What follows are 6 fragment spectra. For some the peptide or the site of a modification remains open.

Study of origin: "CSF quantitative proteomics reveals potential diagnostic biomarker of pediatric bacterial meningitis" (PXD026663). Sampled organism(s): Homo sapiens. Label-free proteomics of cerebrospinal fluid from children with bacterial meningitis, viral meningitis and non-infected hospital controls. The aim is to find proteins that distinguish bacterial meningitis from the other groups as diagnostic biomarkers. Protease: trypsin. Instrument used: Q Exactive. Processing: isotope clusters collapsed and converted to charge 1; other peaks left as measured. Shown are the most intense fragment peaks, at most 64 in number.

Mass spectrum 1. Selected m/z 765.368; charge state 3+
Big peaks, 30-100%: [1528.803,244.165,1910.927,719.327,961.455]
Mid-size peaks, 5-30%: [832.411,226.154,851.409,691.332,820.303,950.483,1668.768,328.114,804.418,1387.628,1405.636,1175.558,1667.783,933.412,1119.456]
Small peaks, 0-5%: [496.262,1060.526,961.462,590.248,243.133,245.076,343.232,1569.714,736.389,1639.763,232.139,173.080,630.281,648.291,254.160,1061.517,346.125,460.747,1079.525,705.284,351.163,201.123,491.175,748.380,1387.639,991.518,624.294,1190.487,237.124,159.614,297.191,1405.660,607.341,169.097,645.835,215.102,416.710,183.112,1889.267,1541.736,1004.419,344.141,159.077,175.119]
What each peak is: 169.097 b2+, 175.119 y1+, 232.139 y2+, 344.141 y6-H2O++, 496.262 b11++, 590.248 y5+, 645.835 b14++, 705.284 y6+, 820.303 y7+, 991.518 b11+, 1004.419 y9+, 1119.456 y10+, 1190.487 y11+
Rank 1: APAKPPGSGLDLADALDDQDDGR
Estimated confidence: 90%
From protein: CD99 antigen-like protein 2 (CD99L2, Q8TCZ2) | Observed mass: 2293.082 Da | Residues whose order the peaks leave open: A1-P2, A3-D11, A15-L16, Q19-D21

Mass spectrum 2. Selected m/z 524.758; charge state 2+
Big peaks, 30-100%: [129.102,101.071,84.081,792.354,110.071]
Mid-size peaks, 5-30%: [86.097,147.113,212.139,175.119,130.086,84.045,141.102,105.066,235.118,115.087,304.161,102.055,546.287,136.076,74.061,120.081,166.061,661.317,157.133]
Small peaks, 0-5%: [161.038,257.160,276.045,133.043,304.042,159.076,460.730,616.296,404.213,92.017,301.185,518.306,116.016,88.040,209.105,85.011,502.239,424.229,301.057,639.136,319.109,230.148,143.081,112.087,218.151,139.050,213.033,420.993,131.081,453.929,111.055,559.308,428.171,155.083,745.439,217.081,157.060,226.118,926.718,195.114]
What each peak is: 84.045 imm E-H2O, 84.081 imm K-NH3, 86.097 imm L/I, 88.040 imm D, 102.055 imm E, 112.087 imm R-NH3, 175.119 y1+, 257.160 b3+, 304.161 y2+, 546.287 y4+, 661.317 y5+, 792.354 y6+
Rank 1: KGAMDELER
Estimated confidence: 99%
From protein: Mothers against decapentaplegic homolog 9 (SMAD9, O15198) | Observed mass: 1047.501 Da | Residues whose order the peaks leave open: K1-A3, E6-L7

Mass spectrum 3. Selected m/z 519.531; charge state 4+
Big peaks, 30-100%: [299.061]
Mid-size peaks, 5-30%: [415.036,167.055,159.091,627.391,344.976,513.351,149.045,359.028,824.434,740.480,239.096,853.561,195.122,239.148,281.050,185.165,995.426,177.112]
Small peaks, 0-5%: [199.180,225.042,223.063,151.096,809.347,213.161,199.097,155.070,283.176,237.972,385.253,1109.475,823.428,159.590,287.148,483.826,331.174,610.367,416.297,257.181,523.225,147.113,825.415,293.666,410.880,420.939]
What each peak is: 147.113 y1+, 159.091 imm W, 257.181 y4++, 416.297 y3+, 483.826 y8++, 513.351 y4+, 610.367 y5-NH3+, 627.391 y5+, 740.480 y6+, 853.561 y7+, 1109.475 b11+
Rank 1: GGPSDHEATAWILINPLRK
Estimated confidence: 90%
From protein: Insulin-like growth factor-binding protein-like 1 (IGFBPL1, Q8WX77) | Observed mass: 2074.095 Da | Residues whose order the peaks leave open: G1-W11, L17-R18

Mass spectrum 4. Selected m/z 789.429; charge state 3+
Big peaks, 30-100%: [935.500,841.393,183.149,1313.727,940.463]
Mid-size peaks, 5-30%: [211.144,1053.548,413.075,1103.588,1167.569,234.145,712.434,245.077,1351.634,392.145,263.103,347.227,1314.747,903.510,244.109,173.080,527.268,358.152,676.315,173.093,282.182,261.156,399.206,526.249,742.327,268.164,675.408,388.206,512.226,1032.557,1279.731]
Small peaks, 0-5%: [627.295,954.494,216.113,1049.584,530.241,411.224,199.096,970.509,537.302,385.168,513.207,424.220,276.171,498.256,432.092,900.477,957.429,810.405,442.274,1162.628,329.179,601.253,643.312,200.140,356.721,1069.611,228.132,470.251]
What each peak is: 234.145 y2+, 282.182 internal PLA, 347.227 y3+, 411.224 internal PLAE, 498.256 internal PTADL, 526.249 internal PLAED, 627.295 internal PTADLE, 675.408 y6+, 841.393 b8+, 903.510 y8+, 940.463 b9+, 1032.557 y9+, 1053.548 b10+, 1103.588 y10+, 1313.727 y12+
Rank 1: VPTADLEDVLPLAEDITNILSK
Estimated confidence: 90%
From protein: Vitamin D-binding protein (GC, P02774) | Observed mass: 2365.265 Da | Residues whose order the peaks leave open: V1-D8, P11-L12, D15-I16, T17-I19, S21-K22

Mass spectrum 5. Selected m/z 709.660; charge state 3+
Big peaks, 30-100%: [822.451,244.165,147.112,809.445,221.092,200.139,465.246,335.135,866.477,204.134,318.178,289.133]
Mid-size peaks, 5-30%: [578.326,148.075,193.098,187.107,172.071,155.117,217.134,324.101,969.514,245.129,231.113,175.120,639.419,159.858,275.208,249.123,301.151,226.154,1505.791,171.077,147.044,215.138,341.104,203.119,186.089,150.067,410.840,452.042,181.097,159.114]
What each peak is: 147.112 y1+, 172.071 internal GN, 186.089 internal NA, 187.107 y2-NH3+, 193.098 a2+, 204.134 y2+, 217.134 internal FP-CO, 221.092 b2+, 245.129 internal FP, 289.133 internal C[Carbamidomethyl]K, 301.151 y3-NH3+, 318.178 y3+, 324.101 internal YC[Carbamidomethyl], 335.135 b3+, 465.246 y4+, 578.326 y5+, 822.451 y7+, 969.514 y8+
Rank 1: YGNADGEYC[Carbamidomethyl]KFPFLFNGK
Estimated confidence: 99%
From protein: 72 kDa type IV collagenase (MMP2, P08253) | Observed mass: 2125.958 Da | Residues whose order the peaks leave open: Y1-G2, A4-K10, P12-F13

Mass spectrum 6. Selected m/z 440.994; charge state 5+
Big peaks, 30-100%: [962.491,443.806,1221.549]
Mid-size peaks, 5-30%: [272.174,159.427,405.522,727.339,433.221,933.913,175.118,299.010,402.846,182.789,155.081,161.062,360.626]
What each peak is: 155.081 internal PG, 175.118 y1+, 272.174 y2+, 433.221 y7++, 962.491 y8+
Rank 1: DNQHQDEAEGDPGNRHEPR
Estimated confidence: 60%
Competing matches: none of these, probability 40%
Observed mass: 2199.934 Da